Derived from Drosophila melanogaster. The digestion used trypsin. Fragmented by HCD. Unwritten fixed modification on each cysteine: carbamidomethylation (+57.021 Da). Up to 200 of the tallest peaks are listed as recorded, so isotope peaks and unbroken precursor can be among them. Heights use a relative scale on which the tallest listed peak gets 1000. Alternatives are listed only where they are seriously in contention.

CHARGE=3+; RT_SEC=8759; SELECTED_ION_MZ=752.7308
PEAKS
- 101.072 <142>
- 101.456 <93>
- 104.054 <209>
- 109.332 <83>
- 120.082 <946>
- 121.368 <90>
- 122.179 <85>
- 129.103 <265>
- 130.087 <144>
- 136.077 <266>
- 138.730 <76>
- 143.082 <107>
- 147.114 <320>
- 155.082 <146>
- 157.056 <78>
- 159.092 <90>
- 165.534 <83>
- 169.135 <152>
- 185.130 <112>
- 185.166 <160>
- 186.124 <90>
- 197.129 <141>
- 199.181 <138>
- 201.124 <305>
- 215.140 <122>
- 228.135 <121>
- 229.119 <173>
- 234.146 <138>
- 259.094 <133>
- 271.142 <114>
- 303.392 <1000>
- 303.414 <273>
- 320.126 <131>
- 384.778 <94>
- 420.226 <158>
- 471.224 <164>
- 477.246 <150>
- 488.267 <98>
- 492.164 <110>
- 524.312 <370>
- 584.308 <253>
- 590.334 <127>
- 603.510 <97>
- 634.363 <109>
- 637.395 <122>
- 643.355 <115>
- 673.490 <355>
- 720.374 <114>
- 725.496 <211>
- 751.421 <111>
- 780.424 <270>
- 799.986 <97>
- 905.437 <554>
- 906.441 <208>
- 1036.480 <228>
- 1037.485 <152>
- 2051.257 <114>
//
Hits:
1) AAQEALPVIVDIMGEELGWSK: 99%
Mods: none | Intensity explained: 39% | Bond coverage: 12 of 20 | Source protein: Glycerol-3-phosphate dehydrogenase (Gpo1, Q7K569) | Organism: Drosophila melanogaster | Stretches of unproven order: E4-A5, P7-V8, I9-I12, G14-E16
Peak assignments: y1 +K 147.114, y2 +S 234.146, y3 +W 420.226, y4 +G 477.246, y5 +L 590.334, y8 +GEE 905.437, y9 +M 1036.480, b2 +AA 143.082, b3 +Q 271.142, b5 +EA 471.224, b6 +L 584.308, b8 +PV 780.424, y1-H2O 129.103, y1-NH3 130.087, internal PVIVD 524.312, internal PVIVDI 637.395, immonium Q 101.072, immonium M 104.054, immonium W 159.092, y8 M+1 906.441, y9 M+1 1037.485